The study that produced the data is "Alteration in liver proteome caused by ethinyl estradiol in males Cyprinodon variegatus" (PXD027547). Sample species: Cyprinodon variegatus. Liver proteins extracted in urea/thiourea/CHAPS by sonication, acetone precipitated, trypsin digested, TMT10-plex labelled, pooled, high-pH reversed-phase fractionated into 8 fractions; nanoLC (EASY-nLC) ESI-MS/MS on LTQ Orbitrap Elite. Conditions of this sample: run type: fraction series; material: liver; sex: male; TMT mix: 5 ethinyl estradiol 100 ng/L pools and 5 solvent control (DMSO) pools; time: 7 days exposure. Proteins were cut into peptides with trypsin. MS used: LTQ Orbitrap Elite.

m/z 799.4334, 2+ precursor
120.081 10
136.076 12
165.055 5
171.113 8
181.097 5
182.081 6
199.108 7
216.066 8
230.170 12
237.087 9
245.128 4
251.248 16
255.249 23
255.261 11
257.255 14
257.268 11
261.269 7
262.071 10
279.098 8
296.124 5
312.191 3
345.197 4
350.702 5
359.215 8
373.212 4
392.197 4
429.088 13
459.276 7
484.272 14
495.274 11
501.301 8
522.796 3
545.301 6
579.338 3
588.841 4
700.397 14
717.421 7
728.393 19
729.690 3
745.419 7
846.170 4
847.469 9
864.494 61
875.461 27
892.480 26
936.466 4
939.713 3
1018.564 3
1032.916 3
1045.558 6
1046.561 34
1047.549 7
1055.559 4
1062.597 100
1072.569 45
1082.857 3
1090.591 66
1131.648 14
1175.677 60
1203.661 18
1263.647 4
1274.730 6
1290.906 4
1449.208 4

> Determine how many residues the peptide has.
11 residues long.

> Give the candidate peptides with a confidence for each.
1) [+229.1629]-DRPFFPTLVNY 99%

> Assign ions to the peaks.
120.081 = immonium F, 136.076 = immonium Y, 182.081 = y1, 230.170 = tag ion, 279.098 = y2-NH3, 296.124 = y2, 312.191 = int. PTL, 345.197 = b1, 392.197 = int. PFF, 484.272 = b2-NH3, 495.274 = b6 2+, 501.301 = b2, 717.421 = a4, 728.393 = b4-NH3, 745.419 = b4, 864.494 = a5, 875.461 = b5-NH3, 892.480 = b5, 1062.597 = a7, 1072.569 = b7-H2O, 1090.591 = b7, 1175.677 = a8, 1203.661 = b8

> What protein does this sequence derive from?
Nucleoside diphosphate kinase (A0A3Q2DDV6), residues 56 to 66.